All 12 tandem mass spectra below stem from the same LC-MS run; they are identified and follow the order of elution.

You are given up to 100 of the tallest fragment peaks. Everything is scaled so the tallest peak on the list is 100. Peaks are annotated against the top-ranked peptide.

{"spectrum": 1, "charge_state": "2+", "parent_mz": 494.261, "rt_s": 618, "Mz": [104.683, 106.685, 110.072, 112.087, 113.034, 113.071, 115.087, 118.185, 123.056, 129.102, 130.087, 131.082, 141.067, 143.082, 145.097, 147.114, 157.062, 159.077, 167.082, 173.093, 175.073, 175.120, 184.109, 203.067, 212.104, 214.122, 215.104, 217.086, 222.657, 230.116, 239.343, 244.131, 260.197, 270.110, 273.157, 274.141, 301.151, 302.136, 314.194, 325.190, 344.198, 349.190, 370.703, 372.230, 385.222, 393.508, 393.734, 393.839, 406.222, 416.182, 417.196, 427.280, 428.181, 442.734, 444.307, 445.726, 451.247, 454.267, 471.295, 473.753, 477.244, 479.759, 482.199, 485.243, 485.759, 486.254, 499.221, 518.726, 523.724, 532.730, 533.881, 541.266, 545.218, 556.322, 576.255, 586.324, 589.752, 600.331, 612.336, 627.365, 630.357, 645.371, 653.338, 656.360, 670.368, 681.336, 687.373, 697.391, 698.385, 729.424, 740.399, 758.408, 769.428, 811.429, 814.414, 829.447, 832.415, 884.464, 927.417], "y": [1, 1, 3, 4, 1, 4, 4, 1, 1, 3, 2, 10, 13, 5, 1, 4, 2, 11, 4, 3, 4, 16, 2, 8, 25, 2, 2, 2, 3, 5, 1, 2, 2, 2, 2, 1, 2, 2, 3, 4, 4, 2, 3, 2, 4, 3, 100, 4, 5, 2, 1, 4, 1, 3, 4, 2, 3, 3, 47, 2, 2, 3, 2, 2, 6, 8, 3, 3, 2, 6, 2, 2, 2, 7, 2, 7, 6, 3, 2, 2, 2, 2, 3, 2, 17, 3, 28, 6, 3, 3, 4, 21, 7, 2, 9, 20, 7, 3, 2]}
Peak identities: 471.295 (y4) | 687.373 (y6) | 212.104 (b3-H2O) | 758.408 (y7) | 829.447 (y8) | 141.067 (b2-H2O) | 159.077 (b2) | 131.082 (a2) | 586.324 (y5) | 406.222 (y8-H2O²⁺) | 230.116 (b3) | 740.399 (y7-H2O) | 325.190 (internal-PNL) | 147.114 (y1) | 129.102 (y1-H2O) | 499.221 (b6-H2O) | 370.703 (y7-H2O²⁺) | 454.267 (y4-NH3) | 260.197 (y2) | 130.087 (y1-NH3) | 811.429 (y8-H2O) | 273.157 (a4) | 301.151 (b4) | 244.131 (internal-TAA) | 428.181 (internal-TDPN)
Leading candidate: GTAATDPNLK
Probability correct: 99%
Competing matches: n/a
Molecular formula: C41H70N12O16
Matched intensity: 39%
Neutral mass: 986.507 Da

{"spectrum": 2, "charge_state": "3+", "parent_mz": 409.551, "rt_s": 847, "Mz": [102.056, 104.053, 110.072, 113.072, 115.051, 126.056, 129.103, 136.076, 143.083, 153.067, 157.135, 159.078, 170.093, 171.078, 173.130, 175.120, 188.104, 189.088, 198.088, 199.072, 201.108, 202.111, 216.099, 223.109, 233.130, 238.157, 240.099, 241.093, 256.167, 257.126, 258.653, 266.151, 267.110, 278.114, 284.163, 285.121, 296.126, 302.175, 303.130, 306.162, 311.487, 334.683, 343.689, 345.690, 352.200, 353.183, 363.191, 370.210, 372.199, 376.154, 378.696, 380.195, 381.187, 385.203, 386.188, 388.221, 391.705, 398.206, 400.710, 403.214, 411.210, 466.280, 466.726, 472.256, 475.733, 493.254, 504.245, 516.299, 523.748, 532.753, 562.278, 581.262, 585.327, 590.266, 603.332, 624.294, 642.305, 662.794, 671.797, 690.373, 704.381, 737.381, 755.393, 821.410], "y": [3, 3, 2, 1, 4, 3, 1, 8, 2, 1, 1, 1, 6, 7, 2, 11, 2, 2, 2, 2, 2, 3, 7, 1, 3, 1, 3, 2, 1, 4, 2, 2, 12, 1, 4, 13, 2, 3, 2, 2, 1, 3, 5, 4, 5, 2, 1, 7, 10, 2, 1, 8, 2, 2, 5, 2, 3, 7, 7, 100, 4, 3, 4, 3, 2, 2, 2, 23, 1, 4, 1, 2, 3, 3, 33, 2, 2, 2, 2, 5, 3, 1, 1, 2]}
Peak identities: 175.120 (y1) | 170.093 (b3-H2O²⁺) | 284.163 (y5-H2O²⁺) | 104.053 (imm(M)) | 102.056 (a1) | 472.256 (y4) | 585.327 (y5) | 624.294 (b6-H2O) | 201.108 (y3²⁺) | 642.305 (b6) | 493.254 (b5-H2O) | 755.393 (b7) | 378.696 (y7-NH3²⁺) | 737.381 (b7-H2O)
Leading candidate: EARPGMLAPER
Probability correct: 90%
Competing matches: n/a
Molecular formula: C51H87N17O16S
Matched intensity: 10%
Neutral mass: 1225.631 Da

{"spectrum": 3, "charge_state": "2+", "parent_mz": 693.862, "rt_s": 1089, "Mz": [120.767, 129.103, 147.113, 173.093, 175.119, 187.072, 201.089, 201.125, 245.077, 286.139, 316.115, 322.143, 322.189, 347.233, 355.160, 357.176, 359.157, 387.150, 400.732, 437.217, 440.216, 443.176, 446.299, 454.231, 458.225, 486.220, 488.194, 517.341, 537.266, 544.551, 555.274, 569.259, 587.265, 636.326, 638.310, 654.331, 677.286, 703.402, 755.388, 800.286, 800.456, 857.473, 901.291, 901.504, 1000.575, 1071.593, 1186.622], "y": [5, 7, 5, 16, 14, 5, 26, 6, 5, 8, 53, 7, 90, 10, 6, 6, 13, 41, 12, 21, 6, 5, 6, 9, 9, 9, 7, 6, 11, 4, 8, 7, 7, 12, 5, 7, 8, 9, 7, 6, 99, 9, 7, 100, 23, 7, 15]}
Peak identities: 901.504 (y9) | 800.456 (y8) | 316.115 (b3) | 387.150 (b4) | 201.089 (b2) | 1000.575 (y10) | 173.093 (a2) | 1186.622 (y12) | 359.157 (a4) | 400.732 (y8²⁺) | 347.233 (y3) | 454.231 (internal-PGEAV) | 486.220 (b5) | 458.225 (a5) | 703.402 (y7) | 286.139 (internal-DAV) | 1071.593 (y11) | 129.103 (y1-H2O) | 587.265 (b6) | 569.259 (b6-H2O) | 357.176 (internal-GEAV) | 446.299 (y4) | 201.125 (internal-VT) | 355.160 (internal-PGEA) | 517.341 (y5) | 147.113 (y1) | 187.072 (internal-DA) | 245.077 (internal-ED)
Leading candidate: AEDAVTPGEAVTVK
Probability correct: 99%
Competing matches: n/a
Molecular formula: C59H99N15O23
Matched intensity: 69%
Neutral mass: 1385.709 Da

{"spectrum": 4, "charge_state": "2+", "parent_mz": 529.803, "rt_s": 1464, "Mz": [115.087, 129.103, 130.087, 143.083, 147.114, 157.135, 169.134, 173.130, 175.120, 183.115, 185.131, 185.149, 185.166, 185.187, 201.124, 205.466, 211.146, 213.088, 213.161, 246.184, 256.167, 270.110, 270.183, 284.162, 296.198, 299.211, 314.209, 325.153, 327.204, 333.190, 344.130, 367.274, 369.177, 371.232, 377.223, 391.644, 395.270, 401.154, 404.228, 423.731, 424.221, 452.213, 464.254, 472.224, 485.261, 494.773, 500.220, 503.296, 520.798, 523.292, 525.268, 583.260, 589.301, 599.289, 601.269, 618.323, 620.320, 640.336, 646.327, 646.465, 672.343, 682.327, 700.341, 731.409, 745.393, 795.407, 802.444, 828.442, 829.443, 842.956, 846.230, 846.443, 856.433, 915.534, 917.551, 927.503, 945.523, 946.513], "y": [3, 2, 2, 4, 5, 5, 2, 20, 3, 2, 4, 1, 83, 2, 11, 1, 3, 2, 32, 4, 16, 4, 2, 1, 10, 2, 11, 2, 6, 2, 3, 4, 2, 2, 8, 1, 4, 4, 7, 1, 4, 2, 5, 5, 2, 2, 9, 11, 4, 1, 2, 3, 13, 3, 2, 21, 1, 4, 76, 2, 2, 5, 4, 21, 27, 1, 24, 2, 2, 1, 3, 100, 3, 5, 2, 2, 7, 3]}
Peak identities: 846.443 (y8) | 185.166 (a2) | 646.327 (y6) | 213.161 (b2) | 745.393 (y7) | 173.130 (internal-VT-CO) | 589.301 (y5) | 314.209 (b3) | 201.124 (internal-VT) | 296.198 (b3-H2O) | 377.223 (y3) | 945.523 (y9) | 147.114 (y1) | 464.254 (y9-H2O²⁺) | 520.798 (parent-H2O²⁺) | 401.154 (internal-GPDM) | 246.184 (y2) | 395.270 (b4-H2O) | 270.110 (internal-GPD) | 344.130 (internal-PDM) | 130.087 (y1-NH3) | 129.103 (y1-H2O) | 829.443 (y8-H2O isotope) | 828.442 (y8-H2O) | 183.115 (internal-VT-H2O) | 369.177 (internal-VGPD) | 213.088 (internal-PD) | 927.503 (y9-H2O) | 423.731 (y8²⁺) | 795.407 (b8-H2O)
Leading candidate: LVTVGPDMVK
Probability correct: 99%
Competing matches: n/a
Molecular formula: C47H83N11O14S
Matched intensity: 67%
Neutral mass: 1057.591 Da
Further peaks fit a co-eluting peptide: AALALDVAASR [z=2] - 143.083 (b2) | 175.120 (y1) | 256.167 (b3) | 327.204 (b4) | 333.190 (y3) | 404.228 (y4) | 503.296 (y5) | 618.323 (y6) | 731.409 (y7) | 802.444 (y8) | 915.534 (y9)

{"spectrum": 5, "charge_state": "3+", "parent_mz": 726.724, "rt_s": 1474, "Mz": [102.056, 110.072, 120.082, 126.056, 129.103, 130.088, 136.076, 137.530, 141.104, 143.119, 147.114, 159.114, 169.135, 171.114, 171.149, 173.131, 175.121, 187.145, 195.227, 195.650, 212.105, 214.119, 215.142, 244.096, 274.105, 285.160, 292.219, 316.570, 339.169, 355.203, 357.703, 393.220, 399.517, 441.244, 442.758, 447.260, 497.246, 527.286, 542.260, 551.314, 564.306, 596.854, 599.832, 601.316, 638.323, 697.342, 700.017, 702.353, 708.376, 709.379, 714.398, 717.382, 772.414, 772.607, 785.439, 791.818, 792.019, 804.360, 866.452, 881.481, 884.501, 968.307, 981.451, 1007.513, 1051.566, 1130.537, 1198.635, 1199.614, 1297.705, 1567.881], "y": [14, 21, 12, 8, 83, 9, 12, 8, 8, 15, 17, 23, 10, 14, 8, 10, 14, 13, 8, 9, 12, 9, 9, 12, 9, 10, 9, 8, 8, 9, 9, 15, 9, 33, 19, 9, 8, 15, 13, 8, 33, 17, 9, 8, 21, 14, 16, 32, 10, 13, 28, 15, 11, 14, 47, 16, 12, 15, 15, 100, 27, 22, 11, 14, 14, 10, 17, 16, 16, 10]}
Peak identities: 881.481 (y8) | 129.103 (y1-H2O) | 785.439 (b7) | 564.306 (b10²⁺) | 441.244 (y8²⁺) | 714.398 (b6) | 884.501 (b8) | 638.323 (internal-PEKPDA) | 442.758 (b8²⁺) | 1198.635 (b11) | 147.114 (y1) | 1297.705 (b12) | 393.220 (b7²⁺) | 527.286 (y5) | 866.452 (b16-NH3²⁺) | 102.056 (imm(E)) | 1051.566 (y10) | 1007.513 (b19-H2O²⁺) | 285.160 (internal-AVN) | 357.703 (b6²⁺) | 130.088 (y1-NH3) | 599.832 (b11²⁺) | 601.316 (b5)
Leading candidate: RVMDVLAVNEAVPEKPDAPK
Probability correct: 90%
Competing matches: n/a
Molecular formula: C95H160N26O30S
Matched intensity: 50%
Neutral mass: 2177.150 Da

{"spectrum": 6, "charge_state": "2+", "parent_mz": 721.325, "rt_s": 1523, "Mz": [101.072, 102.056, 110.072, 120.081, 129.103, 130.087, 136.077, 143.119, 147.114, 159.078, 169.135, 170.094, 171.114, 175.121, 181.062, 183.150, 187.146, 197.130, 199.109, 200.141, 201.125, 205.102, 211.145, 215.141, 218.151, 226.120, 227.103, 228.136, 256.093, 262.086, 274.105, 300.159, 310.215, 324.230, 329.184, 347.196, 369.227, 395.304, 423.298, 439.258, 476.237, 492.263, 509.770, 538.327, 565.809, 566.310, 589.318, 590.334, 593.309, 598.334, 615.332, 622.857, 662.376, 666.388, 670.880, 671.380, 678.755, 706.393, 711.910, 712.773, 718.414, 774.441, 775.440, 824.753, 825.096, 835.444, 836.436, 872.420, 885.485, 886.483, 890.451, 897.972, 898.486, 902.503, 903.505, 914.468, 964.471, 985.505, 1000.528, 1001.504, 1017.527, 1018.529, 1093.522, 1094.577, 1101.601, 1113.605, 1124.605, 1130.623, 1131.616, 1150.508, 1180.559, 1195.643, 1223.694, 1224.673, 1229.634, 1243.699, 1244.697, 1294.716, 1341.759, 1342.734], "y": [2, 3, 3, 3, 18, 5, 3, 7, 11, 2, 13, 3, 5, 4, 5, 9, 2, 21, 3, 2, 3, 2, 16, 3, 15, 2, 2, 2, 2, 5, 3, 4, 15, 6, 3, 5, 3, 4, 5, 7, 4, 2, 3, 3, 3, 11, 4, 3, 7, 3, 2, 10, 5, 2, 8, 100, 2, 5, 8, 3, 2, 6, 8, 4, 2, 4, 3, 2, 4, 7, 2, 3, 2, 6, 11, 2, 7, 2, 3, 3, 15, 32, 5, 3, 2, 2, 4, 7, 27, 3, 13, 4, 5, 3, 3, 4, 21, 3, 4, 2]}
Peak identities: 1180.559 (y10) | 964.471 (y8) | 593.309 (y5) | 262.086 (b2) | 1093.522 (y9) | 706.393 (y6) | 835.444 (y7) | 175.121 (y1) | 102.056 (imm(E)) | 492.263 (y4)
Leading candidate: NM(+15.99)SEEEITSMVR
Probability correct: 90%
Competing matches: n/a
Molecular formula: C56H96N16O24S2
Matched intensity: 8%
Neutral mass: 1440.635 Da

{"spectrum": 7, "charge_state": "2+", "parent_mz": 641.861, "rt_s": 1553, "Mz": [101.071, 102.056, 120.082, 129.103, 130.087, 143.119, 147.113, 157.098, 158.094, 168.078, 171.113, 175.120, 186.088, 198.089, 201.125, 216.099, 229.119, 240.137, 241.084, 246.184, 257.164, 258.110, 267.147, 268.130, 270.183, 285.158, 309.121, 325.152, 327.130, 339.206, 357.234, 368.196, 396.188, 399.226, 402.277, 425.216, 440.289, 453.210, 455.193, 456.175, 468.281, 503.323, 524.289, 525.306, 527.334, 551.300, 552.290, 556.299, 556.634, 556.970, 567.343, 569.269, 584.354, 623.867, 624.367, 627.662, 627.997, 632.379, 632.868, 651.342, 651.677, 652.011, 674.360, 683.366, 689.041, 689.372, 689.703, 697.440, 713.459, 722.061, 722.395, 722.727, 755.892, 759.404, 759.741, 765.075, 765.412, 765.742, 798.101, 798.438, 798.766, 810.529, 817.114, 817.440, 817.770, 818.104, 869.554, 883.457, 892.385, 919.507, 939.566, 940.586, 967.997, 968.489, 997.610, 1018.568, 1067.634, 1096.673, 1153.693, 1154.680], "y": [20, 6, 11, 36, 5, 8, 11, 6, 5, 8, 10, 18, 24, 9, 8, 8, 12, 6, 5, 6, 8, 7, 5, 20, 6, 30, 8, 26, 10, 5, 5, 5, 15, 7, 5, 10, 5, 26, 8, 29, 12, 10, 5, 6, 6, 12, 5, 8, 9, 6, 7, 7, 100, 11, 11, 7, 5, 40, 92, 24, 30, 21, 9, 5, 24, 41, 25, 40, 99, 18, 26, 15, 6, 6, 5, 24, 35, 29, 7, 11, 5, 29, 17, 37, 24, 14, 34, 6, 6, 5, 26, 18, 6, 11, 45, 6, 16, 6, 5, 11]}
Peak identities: 584.354 (y5) | 697.440 (y6) | 810.529 (y7) | 456.175 (b4-NH3) | 939.566 (y8) | 101.071 (a1) | 175.120 (y1) | 1067.634 (y9) | 327.130 (b3-NH3) | 198.089 (b2-H2O) | 455.193 (b4-H2O) | 216.099 (b2) | 102.056 (imm(E)) | 158.094 (y1-NH3)
Leading candidate: QSQEIIPQIAR
Probability correct: 99%
Competing matches: n/a
Molecular formula: C55H95N17O18
Matched intensity: 20%
Neutral mass: 1281.707 Da
Further peaks fit a co-eluting peptide: QGVGAGVPLTGVVK [z=2] - 147.113 (y1) | 186.088 (b2) | 246.184 (y2) | 285.158 (b3) | 503.323 (y5) | 713.459 (y7) | 869.554 (y9) | 940.586 (y10) | 997.610 (y11) | 1096.673 (y12) | 1153.693 (y13)

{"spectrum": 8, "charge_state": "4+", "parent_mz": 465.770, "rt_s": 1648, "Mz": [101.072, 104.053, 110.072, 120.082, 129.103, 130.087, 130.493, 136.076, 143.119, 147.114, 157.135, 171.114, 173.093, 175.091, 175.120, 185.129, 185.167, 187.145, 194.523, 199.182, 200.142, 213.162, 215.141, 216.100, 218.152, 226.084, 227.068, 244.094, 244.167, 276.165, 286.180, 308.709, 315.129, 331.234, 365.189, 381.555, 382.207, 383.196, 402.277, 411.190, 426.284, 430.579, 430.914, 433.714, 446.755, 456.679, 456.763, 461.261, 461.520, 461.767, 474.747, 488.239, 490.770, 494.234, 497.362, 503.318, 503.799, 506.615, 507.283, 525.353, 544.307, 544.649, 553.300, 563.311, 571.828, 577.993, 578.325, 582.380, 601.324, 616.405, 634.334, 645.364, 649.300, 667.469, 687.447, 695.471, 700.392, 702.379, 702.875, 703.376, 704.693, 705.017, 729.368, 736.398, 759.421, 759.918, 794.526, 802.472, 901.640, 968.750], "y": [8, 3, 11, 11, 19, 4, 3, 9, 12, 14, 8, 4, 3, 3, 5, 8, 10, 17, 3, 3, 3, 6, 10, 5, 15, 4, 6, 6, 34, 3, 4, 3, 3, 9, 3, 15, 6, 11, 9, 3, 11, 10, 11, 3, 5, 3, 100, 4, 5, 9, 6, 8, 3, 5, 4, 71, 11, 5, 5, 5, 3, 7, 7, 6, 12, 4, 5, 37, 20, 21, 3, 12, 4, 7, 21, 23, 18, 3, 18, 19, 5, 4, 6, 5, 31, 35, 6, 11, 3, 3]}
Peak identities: 759.918 (y12²⁺ isotope) | 759.421 (y12²⁺) | 703.376 (y11²⁺ isotope) | 702.875 (y11²⁺) | 381.555 (y9³⁺) | 645.364 (y10²⁺) | 571.828 (y9²⁺) | 120.082 (imm(F)) | 430.914 (y10³⁺ isotope) | 110.072 (imm(H)) | 430.579 (y10³⁺) | 461.767 (parent-NH3⁴⁺ isotope) | 136.076 (imm(Y)) | 563.311 (y9-NH3²⁺) | 461.520 (parent-NH3⁴⁺) | 578.325 (y14³⁺ isotope) | 175.120 (y1) | 446.755 (y7²⁺) | 736.398 (y6) | 506.615 (y12³⁺) | 577.993 (y14³⁺) | 286.180 (b5²⁺) | 461.261 (parent-H2O⁴⁺) | 544.307 (y13³⁺) | 276.165 (y2)
Leading candidate: KTLLDFHLRPSYITR
Probability correct: 99%
Competing matches: n/a
Molecular formula: C86H138N24O22
Matched intensity: 27%
Neutral mass: 1859.051 Da

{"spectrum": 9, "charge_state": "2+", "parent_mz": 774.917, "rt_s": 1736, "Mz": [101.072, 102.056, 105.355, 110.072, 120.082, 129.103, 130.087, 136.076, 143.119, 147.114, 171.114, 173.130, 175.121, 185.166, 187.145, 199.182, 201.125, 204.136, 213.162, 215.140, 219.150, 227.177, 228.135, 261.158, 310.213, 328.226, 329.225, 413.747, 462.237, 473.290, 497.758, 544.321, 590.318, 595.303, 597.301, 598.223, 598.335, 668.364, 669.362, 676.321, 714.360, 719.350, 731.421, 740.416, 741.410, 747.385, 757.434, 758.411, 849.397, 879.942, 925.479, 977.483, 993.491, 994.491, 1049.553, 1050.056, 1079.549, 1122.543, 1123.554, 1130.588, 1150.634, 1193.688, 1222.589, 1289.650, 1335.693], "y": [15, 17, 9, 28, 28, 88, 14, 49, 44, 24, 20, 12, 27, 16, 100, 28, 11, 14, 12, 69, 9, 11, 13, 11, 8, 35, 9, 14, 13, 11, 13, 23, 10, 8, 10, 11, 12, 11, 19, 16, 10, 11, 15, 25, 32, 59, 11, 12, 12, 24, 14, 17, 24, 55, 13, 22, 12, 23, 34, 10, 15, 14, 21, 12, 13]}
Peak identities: 187.145 (a2) | 129.103 (y1-H2O) | 215.140 (b2) | 136.076 (imm(Y)) | 328.226 (b3) | 147.114 (y1) | 993.491 (y9) | 1122.543 (y10) | 102.056 (imm(E)) | 130.087 (y1-NH3) | 204.136 (y2) | 228.135 (internal-VAG) | 310.213 (b3-H2O)
Leading candidate: TLLVEPTEYEVAGK
Probability correct: 90%
Competing matches: n/a
Molecular formula: C70H113N15O24
Matched intensity: 34%
Neutral mass: 1547.819 Da

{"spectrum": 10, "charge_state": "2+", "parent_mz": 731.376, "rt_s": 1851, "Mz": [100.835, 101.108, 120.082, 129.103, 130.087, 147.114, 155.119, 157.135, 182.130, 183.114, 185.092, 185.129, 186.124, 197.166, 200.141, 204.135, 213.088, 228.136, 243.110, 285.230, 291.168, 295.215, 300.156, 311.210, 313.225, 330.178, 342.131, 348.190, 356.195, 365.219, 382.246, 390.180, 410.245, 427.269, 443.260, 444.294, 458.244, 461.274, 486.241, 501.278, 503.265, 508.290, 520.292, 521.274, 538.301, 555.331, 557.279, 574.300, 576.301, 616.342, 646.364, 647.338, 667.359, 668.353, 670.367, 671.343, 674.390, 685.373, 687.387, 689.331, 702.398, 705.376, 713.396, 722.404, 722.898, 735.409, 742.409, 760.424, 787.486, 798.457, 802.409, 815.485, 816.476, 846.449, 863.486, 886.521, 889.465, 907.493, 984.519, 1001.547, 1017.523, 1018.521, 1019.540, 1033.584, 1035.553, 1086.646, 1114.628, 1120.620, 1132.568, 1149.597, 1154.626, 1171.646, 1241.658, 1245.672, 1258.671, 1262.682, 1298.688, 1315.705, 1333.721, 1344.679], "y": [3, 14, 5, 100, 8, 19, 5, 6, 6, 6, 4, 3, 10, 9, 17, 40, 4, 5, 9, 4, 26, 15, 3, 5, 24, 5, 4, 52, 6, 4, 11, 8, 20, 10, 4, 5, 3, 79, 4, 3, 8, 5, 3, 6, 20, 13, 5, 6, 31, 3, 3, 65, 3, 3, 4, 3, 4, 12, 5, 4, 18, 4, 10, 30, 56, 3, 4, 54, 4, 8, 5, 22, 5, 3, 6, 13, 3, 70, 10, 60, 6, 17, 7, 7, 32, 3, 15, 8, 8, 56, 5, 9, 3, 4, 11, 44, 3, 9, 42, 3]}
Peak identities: 1120.620 (y10) | 1033.584 (y9) | 863.486 (y7) | 508.290 (y4) | 213.088 (b2) | 185.092 (a2) | 342.131 (b3) | 846.449 (y7-NH3)
Leading candidate: DPESGIQNLGLYR
Probability correct: 90%
Competing matches: n/a
Molecular formula: C63H100N18O22
Matched intensity: 3%
Neutral mass: 1460.737 Da
Further peaks fit a co-eluting peptide: KALNQFIADLGSGK [z=2] - 147.114 (y1) | 200.141 (b2) | 204.135 (y2) | 291.168 (y3) | 313.225 (b3) | 348.190 (y4) | 427.269 (b4) | 461.274 (y5) | 555.331 (b5) | 576.301 (y6) | 647.338 (y7) | 702.398 (b6) | 760.424 (y8) | 815.485 (b7) | 886.521 (b8) | 907.493 (y9) | 1001.547 (b9) | 1035.553 (y10) | 1114.628 (b10) | 1149.597 (y11) | 1171.646 (b11) | 1262.682 (y12) | 1315.705 (b13) | 1333.721 (y13)

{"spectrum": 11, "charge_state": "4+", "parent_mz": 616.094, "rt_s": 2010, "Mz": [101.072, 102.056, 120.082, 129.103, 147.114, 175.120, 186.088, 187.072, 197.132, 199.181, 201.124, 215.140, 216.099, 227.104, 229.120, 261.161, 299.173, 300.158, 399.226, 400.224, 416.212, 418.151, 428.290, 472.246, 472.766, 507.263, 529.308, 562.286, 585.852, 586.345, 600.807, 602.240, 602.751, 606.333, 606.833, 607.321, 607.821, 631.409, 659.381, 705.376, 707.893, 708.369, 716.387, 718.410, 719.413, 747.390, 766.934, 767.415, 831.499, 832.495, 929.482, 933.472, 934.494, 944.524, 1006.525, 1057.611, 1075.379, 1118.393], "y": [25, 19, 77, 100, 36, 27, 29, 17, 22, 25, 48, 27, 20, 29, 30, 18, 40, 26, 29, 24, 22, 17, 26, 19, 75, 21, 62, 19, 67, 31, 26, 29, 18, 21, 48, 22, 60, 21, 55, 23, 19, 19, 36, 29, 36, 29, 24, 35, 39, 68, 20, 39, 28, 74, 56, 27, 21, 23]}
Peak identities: 120.082 (imm(F)) | 472.766 (y8²⁺) | 944.524 (y8) | 585.852 (y10²⁺) | 529.308 (y9²⁺) | 659.381 (y11²⁺) | 716.387 (y19³⁺) | 1057.611 (y9) | 175.120 (y1) | 300.158 (internal-IGE) | 428.290 (b4) | 101.072 (imm(Q)) | 766.934 (y13²⁺) | 507.263 (b10-NH3²⁺) | 707.893 (y12-NH3²⁺) | 102.056 (imm(E))
Leading candidate: KVSILDSGETNFLIGEQVDKIR
Probability correct: 90%
Competing matches: n/a
Molecular formula: C108H181N29O36
Matched intensity: 34%
Neutral mass: 2460.347 Da

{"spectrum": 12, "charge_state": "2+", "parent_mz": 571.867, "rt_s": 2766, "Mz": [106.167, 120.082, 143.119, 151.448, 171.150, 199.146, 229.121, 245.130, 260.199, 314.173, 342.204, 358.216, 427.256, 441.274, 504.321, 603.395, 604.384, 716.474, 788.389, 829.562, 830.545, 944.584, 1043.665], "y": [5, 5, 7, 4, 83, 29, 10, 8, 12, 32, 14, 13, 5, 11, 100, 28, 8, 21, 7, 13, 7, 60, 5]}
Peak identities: 504.321 (y4) | 171.150 (a2) | 944.584 (y8) | 314.173 (b3) | 199.146 (b2) | 603.395 (y5) | 716.474 (y6) | 342.204 (internal-DLL) | 358.216 (internal-PFL) | 829.562 (y7) | 260.199 (y2) | 441.274 (internal-VDLL) | 229.121 (internal-DL) | 245.130 (internal-PF) | 1043.665 (y9) | 427.256 (b4) | 120.082 (imm(F))
Leading candidate: VVDLLVPFLK
Probability correct: 99%
Competing matches: n/a
Molecular formula: C57H95N11O13
Matched intensity: 92%
Neutral mass: 1141.719 Da

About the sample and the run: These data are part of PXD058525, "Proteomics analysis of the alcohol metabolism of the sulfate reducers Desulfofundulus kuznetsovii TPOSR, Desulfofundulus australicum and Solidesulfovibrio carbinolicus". Recorded for this sample: material: cells; genotype: wild type; treatment: electron donor: methanol; dose: 20 mM; medium: sulfate basal medium with cobalt and vitamin B12; time: mid-exponential phase. Cleavage enzyme: trypsin. Which instrument and fragmentation? Orbitrap Exploris 480 and HCD.